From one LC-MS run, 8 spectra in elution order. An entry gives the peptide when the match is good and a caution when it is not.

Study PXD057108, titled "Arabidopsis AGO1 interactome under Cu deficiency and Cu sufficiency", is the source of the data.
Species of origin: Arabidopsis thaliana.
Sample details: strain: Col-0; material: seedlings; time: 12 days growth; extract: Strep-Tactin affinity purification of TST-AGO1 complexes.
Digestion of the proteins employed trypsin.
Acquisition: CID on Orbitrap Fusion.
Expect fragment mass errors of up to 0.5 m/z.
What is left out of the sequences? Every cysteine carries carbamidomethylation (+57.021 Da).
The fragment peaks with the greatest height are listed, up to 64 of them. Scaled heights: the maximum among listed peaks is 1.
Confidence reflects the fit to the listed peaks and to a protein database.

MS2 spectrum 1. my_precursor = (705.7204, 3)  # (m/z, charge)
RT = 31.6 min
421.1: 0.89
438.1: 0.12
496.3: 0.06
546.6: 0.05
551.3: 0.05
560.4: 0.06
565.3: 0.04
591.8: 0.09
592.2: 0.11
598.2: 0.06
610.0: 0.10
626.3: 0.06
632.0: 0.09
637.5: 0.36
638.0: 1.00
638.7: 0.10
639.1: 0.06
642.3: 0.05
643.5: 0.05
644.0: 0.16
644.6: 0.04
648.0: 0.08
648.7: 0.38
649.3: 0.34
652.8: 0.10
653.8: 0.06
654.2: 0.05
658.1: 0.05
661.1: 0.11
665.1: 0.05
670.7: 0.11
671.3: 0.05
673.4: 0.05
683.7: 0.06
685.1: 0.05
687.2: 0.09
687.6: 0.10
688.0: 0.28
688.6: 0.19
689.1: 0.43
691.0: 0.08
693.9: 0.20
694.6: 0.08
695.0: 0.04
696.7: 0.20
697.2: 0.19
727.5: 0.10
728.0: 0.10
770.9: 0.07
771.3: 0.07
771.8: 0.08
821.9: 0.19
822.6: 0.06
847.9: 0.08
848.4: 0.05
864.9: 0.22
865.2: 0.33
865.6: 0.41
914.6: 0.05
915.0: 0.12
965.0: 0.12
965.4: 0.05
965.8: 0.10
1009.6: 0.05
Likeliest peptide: VSTVSTSPIDGQKPGTSGLRK (confidence 0.90)
What each peak is:
421.1: 0.89 ?
438.1: 0.12 ?
496.3: 0.06 ?
546.6: 0.05 ?
551.3: 0.05 ?
560.4: 0.06 y5
565.3: 0.04 ?
591.8: 0.09 ?
592.2: 0.11 ?
598.2: 0.06 ?
610.0: 0.10 ?
626.3: 0.06 ?
632.0: 0.09 ?
637.5: 0.36 ?
638.0: 1.00 ?
638.7: 0.10 ?
639.1: 0.06 ?
642.3: 0.05 ?
643.5: 0.05 ?
644.0: 0.16 y19+++
644.6: 0.04 ?
648.0: 0.08 ?
648.7: 0.38 ?
649.3: 0.34 ?
652.8: 0.10 ?
653.8: 0.06 ?
654.2: 0.05 ?
658.1: 0.05 ?
661.1: 0.11 ?
665.1: 0.05 ?
670.7: 0.11 ?
671.3: 0.05 ?
673.4: 0.05 ?
683.7: 0.06 ?
685.1: 0.05 ?
687.2: 0.09 ?
687.6: 0.10 ?
688.0: 0.28 ?
688.6: 0.19 ?
689.1: 0.43 ?
691.0: 0.08 ?
693.9: 0.20 ?
694.6: 0.08 ?
695.0: 0.04 ?
696.7: 0.20 ?
697.2: 0.19 ?
727.5: 0.10 y14++
728.0: 0.10 ?
770.9: 0.07 y15++
771.3: 0.07 ?
771.8: 0.08 ?
821.9: 0.19 b17++ or y16++
822.6: 0.06 ?
847.9: 0.08 ?
848.4: 0.05 ?
864.9: 0.22 ?
865.2: 0.33 y17++
865.6: 0.41 ?
914.6: 0.05 y18++
915.0: 0.12 ?
965.0: 0.12 y19++
965.4: 0.05 ?
965.8: 0.10 ?
1009.6: 0.05 ?

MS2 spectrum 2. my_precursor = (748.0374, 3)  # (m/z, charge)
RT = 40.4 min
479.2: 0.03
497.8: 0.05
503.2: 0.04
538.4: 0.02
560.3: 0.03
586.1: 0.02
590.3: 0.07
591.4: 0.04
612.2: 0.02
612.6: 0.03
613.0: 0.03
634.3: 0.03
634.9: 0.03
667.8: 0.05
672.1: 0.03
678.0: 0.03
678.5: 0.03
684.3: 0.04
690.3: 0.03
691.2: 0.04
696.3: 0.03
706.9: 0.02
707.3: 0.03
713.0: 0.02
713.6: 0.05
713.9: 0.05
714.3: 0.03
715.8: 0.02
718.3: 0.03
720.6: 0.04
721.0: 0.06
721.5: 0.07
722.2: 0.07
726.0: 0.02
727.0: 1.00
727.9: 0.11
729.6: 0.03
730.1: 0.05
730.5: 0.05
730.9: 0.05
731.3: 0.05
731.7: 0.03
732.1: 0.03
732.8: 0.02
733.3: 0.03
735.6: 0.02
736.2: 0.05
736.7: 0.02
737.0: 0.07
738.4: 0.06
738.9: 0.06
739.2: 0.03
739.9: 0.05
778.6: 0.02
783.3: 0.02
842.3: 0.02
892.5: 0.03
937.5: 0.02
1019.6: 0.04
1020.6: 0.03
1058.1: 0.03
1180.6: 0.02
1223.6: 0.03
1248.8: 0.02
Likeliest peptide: VIRDFM[Oxidation]IQGGDFEKGNGTGGK (confidence 0.90)
What each peak is:
479.2: 0.03 ?
497.8: 0.05 ?
503.2: 0.04 ?
538.4: 0.02 ?
560.3: 0.03 ?
586.1: 0.02 ?
590.3: 0.07 y7
591.4: 0.04 ?
612.2: 0.02 ?
612.6: 0.03 ?
613.0: 0.03 ?
634.3: 0.03 ?
634.9: 0.03 ?
667.8: 0.05 ?
672.1: 0.03 ?
678.0: 0.03 ?
678.5: 0.03 ?
684.3: 0.04 ?
690.3: 0.03 ?
691.2: 0.04 ?
696.3: 0.03 ?
706.9: 0.02 ?
707.3: 0.03 ?
713.0: 0.02 ?
713.6: 0.05 ?
713.9: 0.05 ?
714.3: 0.03 ?
715.8: 0.02 ?
718.3: 0.03 y8
720.6: 0.04 ?
721.0: 0.06 ?
721.5: 0.07 ?
722.2: 0.07 ?
726.0: 0.02 ?
727.0: 1.00 ?
727.9: 0.11 ?
729.6: 0.03 ?
730.1: 0.05 ?
730.5: 0.05 ?
730.9: 0.05 ?
731.3: 0.05 ?
731.7: 0.03 ?
732.1: 0.03 ?
732.8: 0.02 ?
733.3: 0.03 ?
735.6: 0.02 ?
736.2: 0.05 ?
736.7: 0.02 ?
737.0: 0.07 ?
738.4: 0.06 ?
738.9: 0.06 ?
739.2: 0.03 ?
739.9: 0.05 ?
778.6: 0.02 ?
783.3: 0.02 ?
842.3: 0.02 ?
892.5: 0.03 ?
937.5: 0.02 ?
1019.6: 0.04 b8
1020.6: 0.03 b8 M+1
1058.1: 0.03 ?
1180.6: 0.02 ?
1223.6: 0.03 y13
1248.8: 0.02 ?

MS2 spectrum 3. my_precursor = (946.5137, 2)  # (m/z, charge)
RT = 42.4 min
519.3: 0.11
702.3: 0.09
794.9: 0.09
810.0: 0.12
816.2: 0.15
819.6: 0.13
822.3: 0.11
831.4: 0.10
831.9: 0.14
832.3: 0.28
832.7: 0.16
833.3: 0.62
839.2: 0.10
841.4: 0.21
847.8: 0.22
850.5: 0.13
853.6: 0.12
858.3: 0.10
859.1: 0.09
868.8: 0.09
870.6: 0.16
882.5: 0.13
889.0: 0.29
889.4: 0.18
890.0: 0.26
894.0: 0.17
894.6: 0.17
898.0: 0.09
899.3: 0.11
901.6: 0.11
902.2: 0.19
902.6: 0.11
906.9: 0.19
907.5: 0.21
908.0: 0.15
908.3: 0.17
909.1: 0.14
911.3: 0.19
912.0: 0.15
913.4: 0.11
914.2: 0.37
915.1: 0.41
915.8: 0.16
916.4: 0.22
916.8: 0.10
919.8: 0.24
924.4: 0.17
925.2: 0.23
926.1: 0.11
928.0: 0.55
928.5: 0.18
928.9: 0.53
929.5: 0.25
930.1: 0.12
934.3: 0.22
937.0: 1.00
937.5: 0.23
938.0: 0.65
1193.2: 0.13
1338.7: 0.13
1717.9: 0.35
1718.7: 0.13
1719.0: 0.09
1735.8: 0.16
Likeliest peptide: RQAVVNPENTFFSVKR (confidence 0.90)
What each peak is:
519.3: 0.11 ?
702.3: 0.09 ?
794.9: 0.09 ?
810.0: 0.12 ?
816.2: 0.15 ?
819.6: 0.13 ?
822.3: 0.11 ?
831.4: 0.10 ?
831.9: 0.14 ?
832.3: 0.28 ?
832.7: 0.16 ?
833.3: 0.62 ?
839.2: 0.10 ?
841.4: 0.21 ?
847.8: 0.22 ?
850.5: 0.13 ?
853.6: 0.12 ?
858.3: 0.10 ?
859.1: 0.09 ?
868.8: 0.09 y15++
870.6: 0.16 ?
882.5: 0.13 ?
889.0: 0.29 ?
889.4: 0.18 ?
890.0: 0.26 ?
894.0: 0.17 ?
894.6: 0.17 b8
898.0: 0.09 ?
899.3: 0.11 ?
901.6: 0.11 ?
902.2: 0.19 ?
902.6: 0.11 ?
906.9: 0.19 ?
907.5: 0.21 ?
908.0: 0.15 ?
908.3: 0.17 ?
909.1: 0.14 ?
911.3: 0.19 ?
912.0: 0.15 ?
913.4: 0.11 ?
914.2: 0.37 ?
915.1: 0.41 ?
915.8: 0.16 ?
916.4: 0.22 ?
916.8: 0.10 ?
919.8: 0.24 ?
924.4: 0.17 ?
925.2: 0.23 ?
926.1: 0.11 ?
928.0: 0.55 ?
928.5: 0.18 ?
928.9: 0.53 ?
929.5: 0.25 ?
930.1: 0.12 ?
934.3: 0.22 ?
937.0: 1.00 precursor-H2O++
937.5: 0.23 ?
938.0: 0.65 ?
1193.2: 0.13 ?
1338.7: 0.13 y11
1717.9: 0.35 b15
1718.7: 0.13 ?
1719.0: 0.09 ?
1735.8: 0.16 y15

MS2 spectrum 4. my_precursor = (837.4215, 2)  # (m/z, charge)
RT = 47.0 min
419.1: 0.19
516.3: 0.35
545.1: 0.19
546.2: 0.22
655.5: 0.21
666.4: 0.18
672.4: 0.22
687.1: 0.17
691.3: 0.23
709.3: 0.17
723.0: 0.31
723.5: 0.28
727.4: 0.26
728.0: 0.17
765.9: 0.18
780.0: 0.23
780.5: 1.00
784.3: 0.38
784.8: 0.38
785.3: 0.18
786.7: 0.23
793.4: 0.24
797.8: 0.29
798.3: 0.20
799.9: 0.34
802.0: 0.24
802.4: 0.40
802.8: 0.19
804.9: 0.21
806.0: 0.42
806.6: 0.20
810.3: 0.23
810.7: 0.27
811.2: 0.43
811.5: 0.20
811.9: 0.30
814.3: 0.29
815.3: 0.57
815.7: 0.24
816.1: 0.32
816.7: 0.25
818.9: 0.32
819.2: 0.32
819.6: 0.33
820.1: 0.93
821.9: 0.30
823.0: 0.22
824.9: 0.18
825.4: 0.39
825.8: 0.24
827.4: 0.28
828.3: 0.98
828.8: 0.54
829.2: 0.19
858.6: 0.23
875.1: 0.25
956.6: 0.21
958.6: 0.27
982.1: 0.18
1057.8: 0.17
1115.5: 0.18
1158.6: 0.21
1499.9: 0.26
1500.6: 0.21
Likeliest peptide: GYMFTTTAEREIVR (confidence 0.90)
What each peak is:
419.1: 0.19 ?
516.3: 0.35 y4
545.1: 0.19 ?
546.2: 0.22 ?
655.5: 0.21 y5-NH3
666.4: 0.18 ?
672.4: 0.22 y5
687.1: 0.17 ?
691.3: 0.23 ?
709.3: 0.17 ?
723.0: 0.31 ?
723.5: 0.28 ?
727.4: 0.26 y12++
728.0: 0.17 ?
765.9: 0.18 ?
780.0: 0.23 ?
780.5: 1.00 ?
784.3: 0.38 ?
784.8: 0.38 ?
785.3: 0.18 ?
786.7: 0.23 ?
793.4: 0.24 ?
797.8: 0.29 ?
798.3: 0.20 ?
799.9: 0.34 ?
802.0: 0.24 ?
802.4: 0.40 b7
802.8: 0.19 ?
804.9: 0.21 ?
806.0: 0.42 ?
806.6: 0.20 ?
810.3: 0.23 ?
810.7: 0.27 ?
811.2: 0.43 ?
811.5: 0.20 ?
811.9: 0.30 ?
814.3: 0.29 ?
815.3: 0.57 ?
815.7: 0.24 ?
816.1: 0.32 ?
816.7: 0.25 ?
818.9: 0.32 ?
819.2: 0.32 ?
819.6: 0.33 ?
820.1: 0.93 ?
821.9: 0.30 ?
823.0: 0.22 ?
824.9: 0.18 ?
825.4: 0.39 ?
825.8: 0.24 ?
827.4: 0.28 ?
828.3: 0.98 precursor-H2O++
828.8: 0.54 ?
829.2: 0.19 ?
858.6: 0.23 ?
875.1: 0.25 ?
956.6: 0.21 y8-NH3
958.6: 0.27 ?
982.1: 0.18 ?
1057.8: 0.17 ?
1115.5: 0.18 ?
1158.6: 0.21 b10
1499.9: 0.26 b13
1500.6: 0.21 ?

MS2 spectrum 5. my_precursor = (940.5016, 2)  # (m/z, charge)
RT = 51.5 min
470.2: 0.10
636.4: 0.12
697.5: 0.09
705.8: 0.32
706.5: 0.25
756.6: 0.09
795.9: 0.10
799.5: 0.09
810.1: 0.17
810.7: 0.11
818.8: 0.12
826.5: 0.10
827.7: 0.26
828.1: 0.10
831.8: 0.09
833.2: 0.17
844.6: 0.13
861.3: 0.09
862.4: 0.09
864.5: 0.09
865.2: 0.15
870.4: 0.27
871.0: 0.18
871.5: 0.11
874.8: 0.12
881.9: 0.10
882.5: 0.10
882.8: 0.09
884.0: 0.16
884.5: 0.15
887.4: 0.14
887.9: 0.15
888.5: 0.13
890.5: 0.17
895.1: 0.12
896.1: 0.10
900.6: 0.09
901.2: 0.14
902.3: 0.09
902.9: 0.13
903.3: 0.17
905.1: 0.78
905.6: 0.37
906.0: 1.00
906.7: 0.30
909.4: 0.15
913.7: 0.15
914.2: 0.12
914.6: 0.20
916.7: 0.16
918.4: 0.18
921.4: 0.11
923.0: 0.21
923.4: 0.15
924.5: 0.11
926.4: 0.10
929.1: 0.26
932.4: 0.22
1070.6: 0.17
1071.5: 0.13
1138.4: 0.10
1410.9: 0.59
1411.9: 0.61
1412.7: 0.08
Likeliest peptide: IINEPTAASLAYGFERK (confidence 0.90)
What each peak is:
470.2: 0.10 b4
636.4: 0.12 y5
697.5: 0.09 ?
705.8: 0.32 y13++
706.5: 0.25 ?
756.6: 0.09 ?
795.9: 0.10 ?
799.5: 0.09 y6
810.1: 0.17 ?
810.7: 0.11 ?
818.8: 0.12 ?
826.5: 0.10 ?
827.7: 0.26 y15++
828.1: 0.10 ?
831.8: 0.09 ?
833.2: 0.17 ?
844.6: 0.13 ?
861.3: 0.09 ?
862.4: 0.09 ?
864.5: 0.09 ?
865.2: 0.15 ?
870.4: 0.27 y7
871.0: 0.18 ?
871.5: 0.11 ?
874.8: 0.12 ?
881.9: 0.10 ?
882.5: 0.10 ?
882.8: 0.09 ?
884.0: 0.16 y16++
884.5: 0.15 ?
887.4: 0.14 ?
887.9: 0.15 ?
888.5: 0.13 ?
890.5: 0.17 ?
895.1: 0.12 ?
896.1: 0.10 ?
900.6: 0.09 ?
901.2: 0.14 ?
902.3: 0.09 ?
902.9: 0.13 ?
903.3: 0.17 ?
905.1: 0.78 ?
905.6: 0.37 ?
906.0: 1.00 ?
906.7: 0.30 ?
909.4: 0.15 ?
913.7: 0.15 ?
914.2: 0.12 ?
914.6: 0.20 ?
916.7: 0.16 ?
918.4: 0.18 ?
921.4: 0.11 ?
923.0: 0.21 ?
923.4: 0.15 ?
924.5: 0.11 ?
926.4: 0.10 ?
929.1: 0.26 ?
932.4: 0.22 ?
1070.6: 0.17 y9
1071.5: 0.13 y9 M+1
1138.4: 0.10 ?
1410.9: 0.59 y13
1411.9: 0.61 y13 M+1
1412.7: 0.08 ?

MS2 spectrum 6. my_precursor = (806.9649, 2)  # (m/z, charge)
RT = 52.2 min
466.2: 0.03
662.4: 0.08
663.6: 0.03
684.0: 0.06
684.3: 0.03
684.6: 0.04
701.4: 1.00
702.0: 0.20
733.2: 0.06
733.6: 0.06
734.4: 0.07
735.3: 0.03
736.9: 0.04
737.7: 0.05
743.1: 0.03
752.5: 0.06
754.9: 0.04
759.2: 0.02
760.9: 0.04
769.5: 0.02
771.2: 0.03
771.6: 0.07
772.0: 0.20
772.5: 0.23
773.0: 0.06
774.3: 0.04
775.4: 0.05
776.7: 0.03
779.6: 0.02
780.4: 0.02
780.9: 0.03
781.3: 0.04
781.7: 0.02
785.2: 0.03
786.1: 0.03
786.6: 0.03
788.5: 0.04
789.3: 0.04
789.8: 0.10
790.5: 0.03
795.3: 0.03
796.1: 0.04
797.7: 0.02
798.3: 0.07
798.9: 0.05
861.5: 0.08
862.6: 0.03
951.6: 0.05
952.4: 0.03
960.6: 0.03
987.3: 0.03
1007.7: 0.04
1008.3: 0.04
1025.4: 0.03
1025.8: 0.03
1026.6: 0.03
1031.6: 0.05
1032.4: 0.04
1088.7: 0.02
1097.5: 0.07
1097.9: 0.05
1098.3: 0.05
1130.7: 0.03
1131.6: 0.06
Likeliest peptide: GVLNVVAVKAPGFGER (confidence 0.90)
What each peak is:
466.2: 0.03 ?
662.4: 0.08 y6
663.6: 0.03 y6 M+1
684.0: 0.06 ?
684.3: 0.03 ?
684.6: 0.04 ?
701.4: 1.00 ?
702.0: 0.20 ?
733.2: 0.06 ?
733.6: 0.06 ?
734.4: 0.07 ?
735.3: 0.03 ?
736.9: 0.04 ?
737.7: 0.05 ?
743.1: 0.03 ?
752.5: 0.06 b8
754.9: 0.04 ?
759.2: 0.02 ?
760.9: 0.04 ?
769.5: 0.02 ?
771.2: 0.03 ?
771.6: 0.07 ?
772.0: 0.20 ?
772.5: 0.23 ?
773.0: 0.06 ?
774.3: 0.04 ?
775.4: 0.05 ?
776.7: 0.03 ?
779.6: 0.02 ?
780.4: 0.02 ?
780.9: 0.03 ?
781.3: 0.04 ?
781.7: 0.02 ?
785.2: 0.03 ?
786.1: 0.03 ?
786.6: 0.03 ?
788.5: 0.04 ?
789.3: 0.04 ?
789.8: 0.10 ?
790.5: 0.03 ?
795.3: 0.03 ?
796.1: 0.04 ?
797.7: 0.02 ?
798.3: 0.07 ?
798.9: 0.05 ?
861.5: 0.08 y8
862.6: 0.03 ?
951.6: 0.05 b10
952.4: 0.03 b10 M+1
960.6: 0.03 y9
987.3: 0.03 ?
1007.7: 0.04 ?
1008.3: 0.04 ?
1025.4: 0.03 ?
1025.8: 0.03 ?
1026.6: 0.03 ?
1031.6: 0.05 ?
1032.4: 0.04 ?
1088.7: 0.02 b12-NH3
1097.5: 0.07 ?
1097.9: 0.05 ?
1098.3: 0.05 ?
1130.7: 0.03 y11
1131.6: 0.06 ?

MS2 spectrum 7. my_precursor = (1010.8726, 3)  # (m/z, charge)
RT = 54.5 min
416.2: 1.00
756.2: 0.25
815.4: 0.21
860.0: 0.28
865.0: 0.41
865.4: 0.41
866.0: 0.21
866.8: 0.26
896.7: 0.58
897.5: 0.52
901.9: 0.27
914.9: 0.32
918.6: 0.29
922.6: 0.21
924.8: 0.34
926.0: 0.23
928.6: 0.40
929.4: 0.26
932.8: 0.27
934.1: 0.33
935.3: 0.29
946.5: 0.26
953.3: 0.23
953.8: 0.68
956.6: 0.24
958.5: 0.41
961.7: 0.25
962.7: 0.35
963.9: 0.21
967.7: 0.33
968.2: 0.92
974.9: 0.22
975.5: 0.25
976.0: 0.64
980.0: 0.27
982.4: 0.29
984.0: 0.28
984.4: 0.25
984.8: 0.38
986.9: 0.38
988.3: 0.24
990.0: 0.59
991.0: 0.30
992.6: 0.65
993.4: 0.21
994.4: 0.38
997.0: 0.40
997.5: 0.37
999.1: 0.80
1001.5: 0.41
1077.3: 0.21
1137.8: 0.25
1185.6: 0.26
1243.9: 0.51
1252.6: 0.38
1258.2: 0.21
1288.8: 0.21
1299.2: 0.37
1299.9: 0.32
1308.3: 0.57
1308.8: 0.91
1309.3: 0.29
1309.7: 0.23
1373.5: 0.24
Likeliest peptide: ERIEQYNREVTIVNTGTVLQVGDGIAR (confidence 0.60)
What each peak is:
416.2: 1.00 y4
756.2: 0.25 ?
815.4: 0.21 y8
860.0: 0.28 ?
865.0: 0.41 ?
865.4: 0.41 ?
866.0: 0.21 ?
866.8: 0.26 ?
896.7: 0.58 ?
897.5: 0.52 ?
901.9: 0.27 ?
914.9: 0.32 ?
918.6: 0.29 ?
922.6: 0.21 ?
924.8: 0.34 ?
926.0: 0.23 ?
928.6: 0.40 y9
929.4: 0.26 ?
932.8: 0.27 ?
934.1: 0.33 ?
935.3: 0.29 ?
946.5: 0.26 ?
953.3: 0.23 ?
953.8: 0.68 ?
956.6: 0.24 ?
958.5: 0.41 ?
961.7: 0.25 ?
962.7: 0.35 ?
963.9: 0.21 ?
967.7: 0.33 ?
968.2: 0.92 y26+++
974.9: 0.22 ?
975.5: 0.25 ?
976.0: 0.64 ?
980.0: 0.27 ?
982.4: 0.29 ?
984.0: 0.28 ?
984.4: 0.25 ?
984.8: 0.38 ?
986.9: 0.38 ?
988.3: 0.24 ?
990.0: 0.59 ?
991.0: 0.30 ?
992.6: 0.65 ?
993.4: 0.21 ?
994.4: 0.38 ?
997.0: 0.40 ?
997.5: 0.37 ?
999.1: 0.80 ?
1001.5: 0.41 ?
1077.3: 0.21 ?
1137.8: 0.25 ?
1185.6: 0.26 y12
1243.9: 0.51 ?
1252.6: 0.38 y23++
1258.2: 0.21 ?
1288.8: 0.21 ?
1299.2: 0.37 ?
1299.9: 0.32 ?
1308.3: 0.57 b23++
1308.8: 0.91 ?
1309.3: 0.29 ?
1309.7: 0.23 ?
1373.5: 0.24 y25++

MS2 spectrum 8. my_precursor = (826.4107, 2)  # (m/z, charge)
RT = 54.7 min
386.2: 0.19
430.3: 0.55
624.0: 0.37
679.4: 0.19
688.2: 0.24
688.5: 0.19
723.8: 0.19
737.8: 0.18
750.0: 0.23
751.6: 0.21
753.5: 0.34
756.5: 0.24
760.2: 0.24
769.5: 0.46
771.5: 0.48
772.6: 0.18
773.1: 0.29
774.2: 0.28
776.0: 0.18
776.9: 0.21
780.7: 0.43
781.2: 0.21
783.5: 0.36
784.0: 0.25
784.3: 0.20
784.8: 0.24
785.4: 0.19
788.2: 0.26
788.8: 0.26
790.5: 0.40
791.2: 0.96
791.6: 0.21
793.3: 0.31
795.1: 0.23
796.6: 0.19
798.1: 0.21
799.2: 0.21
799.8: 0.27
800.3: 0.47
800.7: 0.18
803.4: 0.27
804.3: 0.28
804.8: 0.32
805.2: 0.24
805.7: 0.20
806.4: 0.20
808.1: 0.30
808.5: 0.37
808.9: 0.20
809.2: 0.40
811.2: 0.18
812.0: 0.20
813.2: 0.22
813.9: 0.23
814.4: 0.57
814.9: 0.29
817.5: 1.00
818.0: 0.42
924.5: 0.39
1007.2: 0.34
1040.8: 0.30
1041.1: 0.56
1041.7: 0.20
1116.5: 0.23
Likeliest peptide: FEELCSDLLDRVR (confidence 0.90)
What each peak is:
386.2: 0.19 ?
430.3: 0.55 y3
624.0: 0.37 y10++
679.4: 0.19 b5
688.2: 0.24 ?
688.5: 0.19 y11++
723.8: 0.19 ?
737.8: 0.18 ?
750.0: 0.23 ?
751.6: 0.21 ?
753.5: 0.34 ?
756.5: 0.24 ?
760.2: 0.24 ?
769.5: 0.46 ?
771.5: 0.48 y6
772.6: 0.18 y6 M+1
773.1: 0.29 ?
774.2: 0.28 ?
776.0: 0.18 ?
776.9: 0.21 ?
780.7: 0.43 ?
781.2: 0.21 ?
783.5: 0.36 ?
784.0: 0.25 ?
784.3: 0.20 ?
784.8: 0.24 ?
785.4: 0.19 ?
788.2: 0.26 ?
788.8: 0.26 ?
790.5: 0.40 ?
791.2: 0.96 ?
791.6: 0.21 ?
793.3: 0.31 ?
795.1: 0.23 ?
796.6: 0.19 ?
798.1: 0.21 ?
799.2: 0.21 ?
799.8: 0.27 ?
800.3: 0.47 ?
800.7: 0.18 ?
803.4: 0.27 ?
804.3: 0.28 ?
804.8: 0.32 ?
805.2: 0.24 ?
805.7: 0.20 ?
806.4: 0.20 ?
808.1: 0.30 ?
808.5: 0.37 ?
808.9: 0.20 ?
809.2: 0.40 ?
811.2: 0.18 ?
812.0: 0.20 ?
813.2: 0.22 ?
813.9: 0.23 ?
814.4: 0.57 ?
814.9: 0.29 ?
817.5: 1.00 precursor-H2O++
818.0: 0.42 ?
924.5: 0.39 ?
1007.2: 0.34 ?
1040.8: 0.30 ?
1041.1: 0.56 ?
1041.7: 0.20 ?
1116.5: 0.23 ?